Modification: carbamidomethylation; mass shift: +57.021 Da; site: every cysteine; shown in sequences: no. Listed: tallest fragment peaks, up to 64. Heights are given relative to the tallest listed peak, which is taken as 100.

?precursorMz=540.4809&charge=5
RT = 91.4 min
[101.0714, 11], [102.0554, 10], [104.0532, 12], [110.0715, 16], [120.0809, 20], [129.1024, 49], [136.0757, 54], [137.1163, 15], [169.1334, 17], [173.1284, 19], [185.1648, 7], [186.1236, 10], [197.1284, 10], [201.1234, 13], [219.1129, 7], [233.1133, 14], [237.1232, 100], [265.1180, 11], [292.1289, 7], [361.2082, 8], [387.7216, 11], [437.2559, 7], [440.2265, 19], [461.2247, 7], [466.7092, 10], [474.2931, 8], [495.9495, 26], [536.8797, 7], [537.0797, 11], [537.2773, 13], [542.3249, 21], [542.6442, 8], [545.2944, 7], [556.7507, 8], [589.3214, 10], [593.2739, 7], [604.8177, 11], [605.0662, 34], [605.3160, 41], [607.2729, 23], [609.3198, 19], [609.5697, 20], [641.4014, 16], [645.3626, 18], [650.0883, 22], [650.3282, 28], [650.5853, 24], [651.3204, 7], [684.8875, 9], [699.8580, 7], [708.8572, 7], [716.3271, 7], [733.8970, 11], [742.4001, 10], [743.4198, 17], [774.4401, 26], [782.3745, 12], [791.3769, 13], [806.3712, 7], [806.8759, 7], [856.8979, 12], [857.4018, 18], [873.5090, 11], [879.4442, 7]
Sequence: TYQEHKASMHPVTAMLVGKDLKVD (confidence 0.90)
PTMs: none
Elemental formula: C118H192N32O36S2
Monoisotopic mass: 2697.3618 Da
Explained intensity: 54%
Cleavages seen: 11 of 23
From protein: Leukotriene A-4 hydrolase (LTA4H, P09960)
Species: Homo sapiens
Measured neutral mass: 2697.368 Da
What each peak is: imm Q = 101.0714; imm E = 102.0554; imm M = 104.0532; imm H = 110.0715; imm Y = 136.0757; internal PV-CO = 169.1334; internal VT-CO = 173.1284; internal GK = 186.1236; internal PV = 197.1284; internal VT = 201.1234; y2 = 233.1133; a2 = 237.1232; b2 = 265.1180; internal YQ = 292.1289; y3 = 361.2082; y7^2 = 387.7216; y8^2 = 437.2559; y4 = 474.2931; y14^3 = 495.9495; prec-H2O^5 = 536.8797; prec-NH3^5 = 537.0797; prec-NH3^5 isotope = 537.2773; y5 = 589.3214; b10^2 = 607.2729; y12^2 = 645.3626; y14^2 = 743.4198; y7 = 774.4401; b14-H2O^2 = 782.3745; b14^2 = 791.3769; b15^2 = 856.8979; b15^2 isotope = 857.4018; y8 = 873.5090

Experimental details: The specimen is from Homo sapiens. The sample: material: FFPE prostate tissue; extract: whole cell protein extract; method: super-SILAC spike-in, SAX fractionation, Q Exactive. Fragmentation type: HCD.